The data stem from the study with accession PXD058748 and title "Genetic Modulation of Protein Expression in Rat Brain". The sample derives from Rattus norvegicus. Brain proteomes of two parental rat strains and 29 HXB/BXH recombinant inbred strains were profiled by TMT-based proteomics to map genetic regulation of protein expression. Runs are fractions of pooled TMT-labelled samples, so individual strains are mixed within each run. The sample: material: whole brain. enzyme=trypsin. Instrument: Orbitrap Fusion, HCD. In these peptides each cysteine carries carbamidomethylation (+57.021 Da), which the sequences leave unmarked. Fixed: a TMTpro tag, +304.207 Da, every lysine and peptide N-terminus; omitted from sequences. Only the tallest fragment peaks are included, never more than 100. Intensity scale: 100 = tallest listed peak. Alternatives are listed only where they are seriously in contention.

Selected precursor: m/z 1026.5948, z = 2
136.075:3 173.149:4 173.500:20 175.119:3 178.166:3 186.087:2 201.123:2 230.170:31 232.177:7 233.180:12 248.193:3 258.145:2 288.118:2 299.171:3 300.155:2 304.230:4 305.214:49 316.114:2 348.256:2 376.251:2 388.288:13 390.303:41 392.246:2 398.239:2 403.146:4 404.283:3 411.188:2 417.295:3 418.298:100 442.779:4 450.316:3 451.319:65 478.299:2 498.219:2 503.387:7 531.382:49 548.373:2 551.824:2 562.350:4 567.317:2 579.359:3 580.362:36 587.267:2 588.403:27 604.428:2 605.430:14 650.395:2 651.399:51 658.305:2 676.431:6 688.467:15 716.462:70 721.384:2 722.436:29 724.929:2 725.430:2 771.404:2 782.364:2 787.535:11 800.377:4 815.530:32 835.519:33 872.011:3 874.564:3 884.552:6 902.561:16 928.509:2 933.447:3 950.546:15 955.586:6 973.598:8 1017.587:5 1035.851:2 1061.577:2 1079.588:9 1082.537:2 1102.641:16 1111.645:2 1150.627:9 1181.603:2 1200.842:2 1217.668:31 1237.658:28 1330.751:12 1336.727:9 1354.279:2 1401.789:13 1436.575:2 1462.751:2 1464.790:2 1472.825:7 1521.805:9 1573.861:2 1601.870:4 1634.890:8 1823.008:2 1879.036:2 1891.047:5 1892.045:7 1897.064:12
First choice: LLGQVSAEDLAAEK
Confidence in the match: 99%
Modifications: only the fixed ones
Chemical formula: C78[13C]14H156N18[15N]4O29
Theoretical neutral mass: 2051.1760 Da
Mass error: -0.4 ppm
Explained intensity: 78%
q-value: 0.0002
Observed mass: 2051.175 Da
Order not fixed by the main ion series: none
Peak annotations: int GQ at 186.087, int VSA at 258.145, int SAE at 288.118, int LGQ at 299.171, int DLA at 300.155, cleaved tag at 305.214, int AED at 316.114, a1 at 390.303, int LGQV at 398.239, int SAED at 403.146, b1 at 418.298, y1 at 451.319, a2 at 503.387, b2 at 531.382, y2-H2O at 562.350, y2 at 580.362, b3 at 588.403, y3 at 651.399, a4 at 688.467, b4 at 716.462, y4 at 722.436, a5 at 787.535, b5 at 815.530, y5 at 835.519, a6 at 874.564, b6-H2O at 884.552, b6 at 902.561, y6 at 950.546, b7-H2O at 955.586, b7 at 973.598, p-H2O++ at 1017.587, y7-H2O at 1061.577, y7 at 1079.588, b8 at 1102.641, y8 at 1150.627, b9 at 1217.668, y9 at 1237.658, b10 at 1330.751, y10 at 1336.727, b11 at 1401.789, y11 at 1464.790, b12 at 1472.825, y12 at 1521.805, b13 at 1601.870, y13 at 1634.890